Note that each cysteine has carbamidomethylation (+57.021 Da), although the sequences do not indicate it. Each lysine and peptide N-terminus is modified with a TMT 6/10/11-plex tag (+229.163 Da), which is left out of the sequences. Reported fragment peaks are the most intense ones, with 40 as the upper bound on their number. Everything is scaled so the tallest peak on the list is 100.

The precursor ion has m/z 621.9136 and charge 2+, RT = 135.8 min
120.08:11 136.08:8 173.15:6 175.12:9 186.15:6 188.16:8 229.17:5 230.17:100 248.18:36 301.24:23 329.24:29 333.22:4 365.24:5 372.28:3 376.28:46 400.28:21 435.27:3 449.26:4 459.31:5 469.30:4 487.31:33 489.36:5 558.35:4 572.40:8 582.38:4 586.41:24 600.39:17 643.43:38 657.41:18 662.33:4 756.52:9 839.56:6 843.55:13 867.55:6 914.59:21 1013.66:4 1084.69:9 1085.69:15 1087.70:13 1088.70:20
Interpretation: VASLGPIK
Match probability: 99%
Lower-ranked matches: none found
Modified residues: only the fixed ones; Elemental formula: C52[13C]8H105N11[15N]2O14; Calculated monoisotopic mass: 1241.8113 Da; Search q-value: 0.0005; Taxon: Homo sapiens; Order taken from the database: none
Interpreted peaks: 230.17 [tag ion] | 301.24 [a1] | 329.24 [b1] | 372.28 [a2] | 376.28 [y1] | 400.28 [b2] | 459.31 [a3] | 469.30 [b3-H2O] | 487.31 [b3] | 489.36 [y2] | 572.40 [a4] | 582.38 [b4-H2O] | 586.41 [y3] | 600.39 [b4] | 643.43 [y4] | 657.41 [b5] | 756.52 [y5] | 839.56 [a7] | 843.55 [y6] | 867.55 [b7] | 914.59 [y7]

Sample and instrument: The sample was prepared from Homo sapiens. Recorded for this sample: material: lung tissue; clinical group: never-smoker lung adenocarcinoma without EGFR or ALK alteration; extract: tryptic peptides, high-pH reversed-phase fraction, global proteome; fraction: 23. The sample was digested using trypsin. Spectra from Q Exactive, fragmentation method HCD.